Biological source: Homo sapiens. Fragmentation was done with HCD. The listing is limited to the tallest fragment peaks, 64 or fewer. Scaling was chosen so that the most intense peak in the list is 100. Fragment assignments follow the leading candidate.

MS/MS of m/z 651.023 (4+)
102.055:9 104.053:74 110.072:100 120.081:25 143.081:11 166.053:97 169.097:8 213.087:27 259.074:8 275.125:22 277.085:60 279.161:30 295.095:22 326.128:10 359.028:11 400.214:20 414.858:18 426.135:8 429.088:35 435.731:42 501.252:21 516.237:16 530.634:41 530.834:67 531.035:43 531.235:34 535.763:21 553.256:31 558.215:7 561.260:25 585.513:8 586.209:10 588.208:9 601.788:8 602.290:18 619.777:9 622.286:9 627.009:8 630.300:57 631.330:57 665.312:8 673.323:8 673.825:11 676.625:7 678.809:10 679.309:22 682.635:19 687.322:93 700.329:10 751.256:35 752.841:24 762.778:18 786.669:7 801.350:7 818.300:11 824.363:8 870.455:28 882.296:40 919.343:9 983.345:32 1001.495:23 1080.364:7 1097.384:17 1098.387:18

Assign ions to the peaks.
166.053 (y1 +M(ox)); 295.095 (y2 +E); 426.135 (y3 +M); 751.256 (y6 +GHM); 882.296 (y7 +M); 983.345 (y8 +T); 1097.384 (y9 +N); 143.081 (b2 +AA); 631.330 (b6); 400.214 (b8(2+) +PA); 870.455 (b9 +A); 435.731 (b9(2+)); 1001.495 (b10 +M); 501.252 (b10(2+)); 601.788 (b12(2+) +SN); 630.300 (b13(2+) +G); 687.322 (b14(2+) +N); 752.841 (b15(2+) +M); 277.085 (y2-18); 818.300 (y7-64); 919.343 (y8-64); 1080.364 (y9-17); 535.763 (b11-18(2+)); 678.809 (b14-17(2+)); 801.350 (b16-17(2+)); 169.097 (internal PA); 275.125 (internal HH); 326.128 (internal MGH); 102.055 (immonium E); 104.053 (immonium M); 110.072 (immonium H); 1098.387 (y9 M+1)

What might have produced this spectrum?
AALTHHPAAMSNGNMNTMGHMMEM(ox)
P(correct): 99%

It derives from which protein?
Cyclic AMP-responsive element-binding protein 5 (CREB5, Q02930), residues 238 to 261.

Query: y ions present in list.
y1, y2, y3, y6, y7, y8 and y9.